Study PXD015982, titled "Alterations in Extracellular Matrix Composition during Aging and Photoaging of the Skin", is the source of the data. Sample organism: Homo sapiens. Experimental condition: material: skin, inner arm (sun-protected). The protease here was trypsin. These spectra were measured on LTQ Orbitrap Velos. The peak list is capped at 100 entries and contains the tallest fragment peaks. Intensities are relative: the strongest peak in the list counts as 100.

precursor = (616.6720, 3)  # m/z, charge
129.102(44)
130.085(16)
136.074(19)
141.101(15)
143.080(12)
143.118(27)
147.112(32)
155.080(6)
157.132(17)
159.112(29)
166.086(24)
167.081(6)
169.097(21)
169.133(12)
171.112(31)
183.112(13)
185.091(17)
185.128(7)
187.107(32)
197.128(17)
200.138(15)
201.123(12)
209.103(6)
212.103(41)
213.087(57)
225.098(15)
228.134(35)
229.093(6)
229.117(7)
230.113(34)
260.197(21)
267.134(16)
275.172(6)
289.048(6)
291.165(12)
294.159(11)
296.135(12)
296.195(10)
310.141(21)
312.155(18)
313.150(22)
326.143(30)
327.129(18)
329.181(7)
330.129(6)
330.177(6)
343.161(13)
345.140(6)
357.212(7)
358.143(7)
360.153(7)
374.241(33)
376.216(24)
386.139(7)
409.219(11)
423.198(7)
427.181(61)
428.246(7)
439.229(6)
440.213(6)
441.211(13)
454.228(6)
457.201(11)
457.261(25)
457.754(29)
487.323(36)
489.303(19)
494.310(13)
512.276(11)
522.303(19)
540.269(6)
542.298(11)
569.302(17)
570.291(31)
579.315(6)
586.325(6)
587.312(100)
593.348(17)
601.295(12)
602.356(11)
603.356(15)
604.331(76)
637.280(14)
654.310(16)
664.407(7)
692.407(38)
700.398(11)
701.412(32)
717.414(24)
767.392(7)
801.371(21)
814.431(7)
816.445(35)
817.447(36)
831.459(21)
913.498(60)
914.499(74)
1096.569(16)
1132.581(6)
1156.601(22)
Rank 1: VALLSHAPPDFLPNTQK, probability 90%
Theoretical neutral mass: 1846.9941 Da; Precursor error: +0.0 ppm; Matched intensity: 22%; Cleavages seen: 7 of 16; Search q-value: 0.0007; Protein: Collagen alpha-6(VI) chain (COL6A6, A6NMZ7); Residues: 2010-2026; Organism: Homo sapiens; Neutral mass: 1846.994 Da; Residues whose order the peaks leave open: V1-A2, L3-A7, P8-F11, P13-N14
Annotated peaks: [(129.102, "y1-H2O+"), (130.085, "y1-NH3+"), (143.118, "a2+"), (147.112, "y1+"), (171.112, "b2+"), (275.172, "y2+"), (294.159, "y5++"), (376.216, "y3+"), (569.302, "y5-H2O+"), (570.291, "y5-NH3+"), (587.312, "y5+"), (603.356, "b6-H2O+"), (664.407, "a7+"), (692.407, "b7+"), (700.398, "y6+"), (1156.601, "y10+")]
Apparently also in the isolation window: VSMPDVDLNLK/2 at m/z 615.82, with b2+ 187.107, y2+ 260.197, y3+ 374.241, y4+ 487.323, y6+ 701.412, y7+ 816.445, y8+ 913.498